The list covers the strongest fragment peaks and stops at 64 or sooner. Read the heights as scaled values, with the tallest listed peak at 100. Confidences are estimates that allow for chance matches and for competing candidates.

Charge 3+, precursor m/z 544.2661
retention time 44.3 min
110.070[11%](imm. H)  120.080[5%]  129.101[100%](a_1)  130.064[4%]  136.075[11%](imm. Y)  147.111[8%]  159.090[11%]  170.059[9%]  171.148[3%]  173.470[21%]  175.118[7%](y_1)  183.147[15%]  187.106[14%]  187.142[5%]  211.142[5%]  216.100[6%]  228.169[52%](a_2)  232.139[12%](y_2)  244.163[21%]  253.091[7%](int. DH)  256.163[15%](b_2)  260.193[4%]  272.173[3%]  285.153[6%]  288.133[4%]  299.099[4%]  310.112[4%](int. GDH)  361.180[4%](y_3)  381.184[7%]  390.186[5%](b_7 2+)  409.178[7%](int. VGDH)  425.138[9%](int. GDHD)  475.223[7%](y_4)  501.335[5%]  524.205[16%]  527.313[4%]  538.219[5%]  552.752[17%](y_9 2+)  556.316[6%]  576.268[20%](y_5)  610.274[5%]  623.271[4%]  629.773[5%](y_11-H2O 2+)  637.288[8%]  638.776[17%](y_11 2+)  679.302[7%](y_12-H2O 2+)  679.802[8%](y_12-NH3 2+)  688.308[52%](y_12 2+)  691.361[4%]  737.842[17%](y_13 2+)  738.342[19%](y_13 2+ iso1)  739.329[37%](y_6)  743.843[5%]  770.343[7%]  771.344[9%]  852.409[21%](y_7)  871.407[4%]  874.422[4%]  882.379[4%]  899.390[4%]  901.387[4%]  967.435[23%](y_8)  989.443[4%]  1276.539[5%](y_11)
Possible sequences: {"[Carbamidomethyl]-VVVGDHDIYTNEGR": 0.80, "none of these": 0.20}
Observed mass: 1629.776 Da

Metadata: The sample analysed here came from Labeo rohita. Recorded for this sample: material: intestine tissue; treatment: vehicle (PBS injection); time: 48 hours post infection. Digestion of the proteins employed trypsin. Mass spectrometer: Orbitrap Fusion. Fragmentation method: HCD.